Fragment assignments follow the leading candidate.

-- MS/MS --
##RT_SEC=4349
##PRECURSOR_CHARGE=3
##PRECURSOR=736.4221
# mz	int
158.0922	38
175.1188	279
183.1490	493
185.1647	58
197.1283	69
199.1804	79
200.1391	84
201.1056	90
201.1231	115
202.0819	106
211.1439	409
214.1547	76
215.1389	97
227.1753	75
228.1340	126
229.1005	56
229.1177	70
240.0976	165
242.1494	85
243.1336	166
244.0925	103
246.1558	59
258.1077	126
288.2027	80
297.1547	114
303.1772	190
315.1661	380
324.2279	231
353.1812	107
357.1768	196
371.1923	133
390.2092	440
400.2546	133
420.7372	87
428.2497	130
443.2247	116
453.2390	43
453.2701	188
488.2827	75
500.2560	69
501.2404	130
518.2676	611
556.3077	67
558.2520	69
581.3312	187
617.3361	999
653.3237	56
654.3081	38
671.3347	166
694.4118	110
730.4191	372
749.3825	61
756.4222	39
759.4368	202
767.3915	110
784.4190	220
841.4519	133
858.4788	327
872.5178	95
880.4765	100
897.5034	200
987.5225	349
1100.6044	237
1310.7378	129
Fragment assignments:
175.1188: y1
246.1558: y2
303.1772: y3
390.2092: y4
518.2676: y5
617.3361: y6
730.4191: y7
858.4788: y8
987.5225: y9
1100.6044: y10
1310.7378: y12
201.1231: b2
315.1661: b3
428.2497: b4
556.3077: b5
671.3347: b6
784.4190: b7
897.5034: b8
158.0922: y1-17
500.2560: y5-18
501.2404: y5-17
841.4519: y8-17
420.7372: y8-18^2
297.1547: b3-18
653.3237: b6-18
654.3081: b6-17
767.3915: b7-17
880.4765: b8-17
400.2546: a4
756.4222: a7
183.1490: internal-LP-28
199.1804: internal-LL-28
200.1391: internal-NI-28
202.0819: internal-SN
211.1439: internal-LP
214.1547: internal-IQ-28
215.1389: internal-LE-28
227.1753: internal-LL
228.1340: internal-NI
229.1177: internal-DL
240.0976: internal-EQ-18
242.1494: internal-IQ
243.1336: internal-LE
244.0925: internal-QD
258.1077: internal-EQ
324.2279: internal-LLP
353.1812: internal-LEQ-18
357.1768: internal-IQD
371.1923: internal-LEQ
443.2247: internal-SNIQ
453.2701: internal-PLLE
581.3312: internal-PLLEQ
694.4118: internal-PLLEQI
Proposed peptide: ISNIQDLLPLLEQIVQSGAR
Posterior probability: 99%
Other contenders: -
Modifications: none
Molecular formula: C97H167N27O31
Calculated monoisotopic mass: 2206.2321 Da
Mass error: +5.6 ppm
Bonds covered: 17 of 19
Neutral mass: 2206.244 Da
Order not shown by the fragments: I1-S2, P9-L10

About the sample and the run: Proteolytic enzyme: trypsin. Acquisition details: instrument Q Exactive, fragmentation HCD.